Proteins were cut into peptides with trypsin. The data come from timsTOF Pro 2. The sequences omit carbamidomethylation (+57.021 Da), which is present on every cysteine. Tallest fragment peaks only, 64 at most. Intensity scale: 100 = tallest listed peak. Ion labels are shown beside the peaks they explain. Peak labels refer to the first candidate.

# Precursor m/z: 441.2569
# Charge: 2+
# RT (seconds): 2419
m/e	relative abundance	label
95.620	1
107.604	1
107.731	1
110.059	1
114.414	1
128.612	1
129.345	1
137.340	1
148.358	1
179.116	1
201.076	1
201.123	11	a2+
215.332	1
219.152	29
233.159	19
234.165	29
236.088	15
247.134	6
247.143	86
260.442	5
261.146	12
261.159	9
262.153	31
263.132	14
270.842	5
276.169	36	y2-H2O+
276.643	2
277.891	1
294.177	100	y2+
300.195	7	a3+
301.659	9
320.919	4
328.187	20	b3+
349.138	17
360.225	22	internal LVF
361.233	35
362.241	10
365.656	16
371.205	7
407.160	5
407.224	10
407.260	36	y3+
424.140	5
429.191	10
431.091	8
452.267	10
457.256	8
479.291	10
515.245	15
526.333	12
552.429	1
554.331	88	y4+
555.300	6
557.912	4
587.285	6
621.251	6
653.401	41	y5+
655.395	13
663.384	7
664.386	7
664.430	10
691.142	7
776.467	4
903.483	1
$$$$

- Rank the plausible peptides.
  1) DLVFLFK (85%)
2) something unlisted (15%)

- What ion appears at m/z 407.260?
  The signal at m/z 407.260 corresponds to y3+, namely the last 3 residues (LFK), charge 1+.

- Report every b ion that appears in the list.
  b3.

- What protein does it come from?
  Neutrophil collagenase (Mmp8, O70138), residues 339 to 345.